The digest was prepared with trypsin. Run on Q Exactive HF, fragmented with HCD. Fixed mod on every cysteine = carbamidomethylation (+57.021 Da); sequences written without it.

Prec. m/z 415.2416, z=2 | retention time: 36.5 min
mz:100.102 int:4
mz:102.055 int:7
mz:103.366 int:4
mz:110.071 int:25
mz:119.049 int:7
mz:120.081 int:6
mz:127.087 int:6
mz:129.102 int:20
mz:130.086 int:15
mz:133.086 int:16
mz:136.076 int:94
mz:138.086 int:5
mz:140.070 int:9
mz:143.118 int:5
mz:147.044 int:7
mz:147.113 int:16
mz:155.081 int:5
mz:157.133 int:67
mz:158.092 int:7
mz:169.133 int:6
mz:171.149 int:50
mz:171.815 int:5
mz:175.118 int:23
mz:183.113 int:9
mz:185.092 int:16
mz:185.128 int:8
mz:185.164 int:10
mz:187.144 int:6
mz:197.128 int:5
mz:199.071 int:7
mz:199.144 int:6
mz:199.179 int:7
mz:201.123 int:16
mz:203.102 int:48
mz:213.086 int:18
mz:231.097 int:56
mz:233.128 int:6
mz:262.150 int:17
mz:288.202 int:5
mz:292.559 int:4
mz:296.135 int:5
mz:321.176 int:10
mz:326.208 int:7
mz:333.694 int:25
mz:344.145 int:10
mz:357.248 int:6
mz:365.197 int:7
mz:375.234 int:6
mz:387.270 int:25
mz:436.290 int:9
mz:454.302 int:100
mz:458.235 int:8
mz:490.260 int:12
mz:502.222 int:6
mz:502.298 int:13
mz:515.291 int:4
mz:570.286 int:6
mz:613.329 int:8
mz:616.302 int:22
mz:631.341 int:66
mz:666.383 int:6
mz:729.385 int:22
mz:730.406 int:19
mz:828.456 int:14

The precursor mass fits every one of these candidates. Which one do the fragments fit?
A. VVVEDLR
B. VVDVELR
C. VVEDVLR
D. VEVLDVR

C (VVEDVLR). Count the b and y ions that match: 5 for A, 5 for B, 7 for C and 3 for D.

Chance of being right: 99%
Marked peaks: 102.055 immonium E, 158.092 y1-NH3, 171.149 a2, 175.118 y1, 199.144 b2, 288.202 y2, 344.145 VED internal, 387.270 y3, 502.298 y4, 613.329 y5-H2O, 631.341 y5, 730.406 y6